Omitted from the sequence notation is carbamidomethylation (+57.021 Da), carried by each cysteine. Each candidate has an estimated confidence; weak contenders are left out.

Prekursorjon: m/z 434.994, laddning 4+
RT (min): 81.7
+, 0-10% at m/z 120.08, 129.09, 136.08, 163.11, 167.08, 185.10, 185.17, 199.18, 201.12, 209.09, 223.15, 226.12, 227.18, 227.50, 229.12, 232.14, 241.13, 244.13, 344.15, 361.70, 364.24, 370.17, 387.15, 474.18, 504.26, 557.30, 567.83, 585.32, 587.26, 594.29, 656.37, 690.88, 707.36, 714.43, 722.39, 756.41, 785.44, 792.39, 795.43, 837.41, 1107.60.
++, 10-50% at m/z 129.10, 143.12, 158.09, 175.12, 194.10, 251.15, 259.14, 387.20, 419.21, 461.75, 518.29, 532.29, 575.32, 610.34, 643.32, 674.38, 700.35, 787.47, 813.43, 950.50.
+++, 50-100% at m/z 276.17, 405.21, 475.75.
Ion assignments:
175.12	y1 +R
276.17	y2 +T
405.21	y3 +E
518.29	y4 +L
575.32	y5 +G
674.38	y6 +V
787.47	y7 +L
690.88	y12 2+
229.12	b2 +LD
587.26	b5 +KDD
700.35	b6 +L
813.43	b7 +L
950.50	b8 +H
475.75	b8 2+
532.29	b9 2+ +L
610.34	b11 2+ +VG
158.09	y1-NH3
259.14	y2-NH3
387.20	y3-H2O
194.10	y3-H2O 2+
557.30	y5-H2O
795.43	b7-H2O
201.12	a2
785.44	a7
199.18	internal LL-CO
223.15	internal LH-CO
227.18	internal LL
244.13	internal DK
251.15	internal LH
344.15	internal DDL
364.24	internal LLH
474.18	internal DKDD
Sequences that fit:
- LDKDDLLHLVGLETR, probability 0.99
Molecular formula: C76H129N21O25 | Calculated mass: 1735.9468 Da | Share of listed intensity explained: 75% | Cleavages seen: 12 of 14 | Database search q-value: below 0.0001 | Taxon: Myxococcus xanthus | Measured neutral mass: 1735.947 Da

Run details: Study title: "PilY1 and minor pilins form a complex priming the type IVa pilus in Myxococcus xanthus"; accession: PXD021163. The analysed material came from Myxococcus xanthus DK 1622. Cells lysed in 2% SLS at 95 °C, reduced (TCEP), alkylated (iodoacetamide), acetone precipitated, trypsin digested, C18 desalted; nanoLC C18 120 min gradient on Q Exactive Plus, data-dependent MS/MS, label-free quantification (iBAQ). Conditions of this sample: strain: DK1622 derivative. Proteolytic enzyme: trypsin.